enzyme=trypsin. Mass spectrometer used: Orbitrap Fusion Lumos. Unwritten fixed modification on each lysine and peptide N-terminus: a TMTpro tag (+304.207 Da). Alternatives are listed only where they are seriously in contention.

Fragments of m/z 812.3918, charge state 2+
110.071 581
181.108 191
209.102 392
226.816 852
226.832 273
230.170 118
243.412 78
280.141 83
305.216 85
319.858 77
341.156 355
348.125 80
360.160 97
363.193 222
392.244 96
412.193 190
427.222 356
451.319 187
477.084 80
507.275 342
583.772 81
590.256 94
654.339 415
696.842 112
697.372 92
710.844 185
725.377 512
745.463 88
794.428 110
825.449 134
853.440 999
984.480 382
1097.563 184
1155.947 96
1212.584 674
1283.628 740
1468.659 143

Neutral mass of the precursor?
1622.769 Da. Working: subtract the proton mass 1.00728 from the m/z, then multiply by 2.

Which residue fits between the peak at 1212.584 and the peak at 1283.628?
The step is 71.044; alanine (A) has residue mass 71.037 and matches it.

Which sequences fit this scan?
SDFAQMLDAHAN
Chance of being right: 0.99

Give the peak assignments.
y3 = 341.156, y4 = 412.193, b1 = 392.244, b2 = 507.275, b3 = 654.339, b4 = 725.377, b5 = 853.440, b6 = 984.480, b7 = 1097.563, b8 = 1212.584, b9 = 1283.628, b10^2 = 710.844, internal-AH-28 = 181.108, internal-AH = 209.102, internal-AHA = 280.141, internal-MLD = 360.160, imm H = 110.071, tag ion = 305.216

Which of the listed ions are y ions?
y3 and y4.

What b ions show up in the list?
b1, b2, b3, b4, b5, b6, b7, b8, b9 and b10.

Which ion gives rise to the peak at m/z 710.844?
The ion b10^2 gives the peak at m/z 710.844; it corresponds to the first 10 residues (SDFAQMLDAH), charge 2+.

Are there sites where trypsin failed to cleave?
None.